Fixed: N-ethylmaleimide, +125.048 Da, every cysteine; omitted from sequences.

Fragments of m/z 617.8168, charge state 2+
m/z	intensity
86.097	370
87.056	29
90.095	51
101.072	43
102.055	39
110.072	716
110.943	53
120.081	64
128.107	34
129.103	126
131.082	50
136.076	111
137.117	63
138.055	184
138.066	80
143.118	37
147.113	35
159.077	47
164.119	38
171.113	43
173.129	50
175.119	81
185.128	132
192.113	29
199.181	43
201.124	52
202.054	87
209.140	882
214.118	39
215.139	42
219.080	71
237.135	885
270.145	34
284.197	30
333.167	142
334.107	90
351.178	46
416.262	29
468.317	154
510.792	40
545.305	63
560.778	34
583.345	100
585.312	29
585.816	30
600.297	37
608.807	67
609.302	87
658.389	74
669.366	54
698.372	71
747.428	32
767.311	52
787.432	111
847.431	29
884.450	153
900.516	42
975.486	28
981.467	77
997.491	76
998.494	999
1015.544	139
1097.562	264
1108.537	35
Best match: HVNWDDVLAR[+10.0083] (confidence 99%)
Chemical formula: C48[13C]6H81N13[15N]4O16; Mass error: +4.9 ppm; Cleavages seen: 7 of 9; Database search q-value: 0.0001; Species: Drosophila melanogaster; Stretches of unproven order: V7-A9
What each peak is: L/I immonium (86.097); N immonium (87.056); H immonium (110.072); y(1) (185.128); a(2) (209.140); internal VN (214.118); b(2) (237.135); internal VLA (284.197); b(3)-H2O (333.167); b(3) (351.178); y(4) (468.317); y(5) (583.345); prec-H2O²⁺ (608.807); prec-NH3²⁺ (609.302); y(6) (698.372); b(6) (767.311); y(7) (884.450); y(8)-NH3 (981.467); y(8) (998.494); y(9) (1097.562)

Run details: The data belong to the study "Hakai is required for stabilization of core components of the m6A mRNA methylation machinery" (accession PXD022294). Material from Drosophila melanogaster was analysed. The sample: strain: S2R+; material: cells; silac mix: Hakai knockdown (heavy) vs lacZ control knockdown (light), forward. Enzymatic digestion was performed using trypsin. Instrument: Q Exactive Plus (fragmentation by HCD).